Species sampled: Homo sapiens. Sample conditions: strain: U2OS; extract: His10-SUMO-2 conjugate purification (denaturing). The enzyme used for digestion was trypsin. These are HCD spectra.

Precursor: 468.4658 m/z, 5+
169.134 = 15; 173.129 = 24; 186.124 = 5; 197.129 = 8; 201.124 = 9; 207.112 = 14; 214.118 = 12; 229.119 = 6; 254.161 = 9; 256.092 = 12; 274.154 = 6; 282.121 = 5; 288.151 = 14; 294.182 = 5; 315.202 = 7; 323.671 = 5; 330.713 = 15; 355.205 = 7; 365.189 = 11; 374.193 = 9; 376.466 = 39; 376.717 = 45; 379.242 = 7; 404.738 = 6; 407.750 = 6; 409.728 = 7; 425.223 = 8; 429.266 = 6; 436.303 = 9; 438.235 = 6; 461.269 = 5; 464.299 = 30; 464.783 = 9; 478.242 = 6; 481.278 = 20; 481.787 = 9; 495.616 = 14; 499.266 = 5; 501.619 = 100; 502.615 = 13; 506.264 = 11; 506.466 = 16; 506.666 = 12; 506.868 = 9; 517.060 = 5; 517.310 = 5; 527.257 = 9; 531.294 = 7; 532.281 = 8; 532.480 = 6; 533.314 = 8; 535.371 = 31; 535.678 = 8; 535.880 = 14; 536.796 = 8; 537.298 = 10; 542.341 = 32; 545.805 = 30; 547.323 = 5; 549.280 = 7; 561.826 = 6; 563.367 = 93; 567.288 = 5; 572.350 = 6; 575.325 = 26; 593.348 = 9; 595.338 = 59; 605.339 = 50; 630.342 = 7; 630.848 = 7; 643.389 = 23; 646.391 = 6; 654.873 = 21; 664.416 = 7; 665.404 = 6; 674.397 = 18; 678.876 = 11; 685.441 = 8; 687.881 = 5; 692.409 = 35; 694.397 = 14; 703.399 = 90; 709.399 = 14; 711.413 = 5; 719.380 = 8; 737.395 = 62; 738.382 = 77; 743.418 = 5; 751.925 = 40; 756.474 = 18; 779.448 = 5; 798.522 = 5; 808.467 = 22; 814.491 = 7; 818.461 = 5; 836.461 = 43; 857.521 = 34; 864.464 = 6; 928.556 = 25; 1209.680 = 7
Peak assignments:
501.619 y15³⁺
563.367 internal PRPLV
703.399 y14²⁺
737.395 b7
605.339 y12²⁺
836.461 b8
751.925 y15²⁺
857.521 y8
464.299 internal PRPL
928.556 y9
643.389 y6
808.467 a8
654.873 y13²⁺
756.474 y7
694.397 y14-H2O²⁺
709.399 a7
256.092 b3-H2O
527.257 b5
201.124 y2-NH3
464.783 y9²⁺
719.380 b7-H2O
533.314 y10²⁺
315.202 y3
549.280 internal PVSGHA
1209.680 y12
409.728 b8-H2O²⁺
438.235 internal PPVSG
429.266 y8²⁺
561.826 y11²⁺
572.350 y5
478.242 internal PVSGH
294.182 internal VPP
499.266 a5
282.121 internal SGH
743.418 y15-NH3²⁺
Candidates, best first:
- GSEPRPLVPPVSGHATIARTPAK: 0.99
PTMs: none | Calculated mass: 2337.2917 Da | Error: +0.4 ppm | Matched intensity: 48% | From protein: Nuclear receptor corepressor 2 (NCOR2, Q9Y618) | Residues: 1975-1997 | Species: Homo sapiens | Neutral mass: 2337.293 Da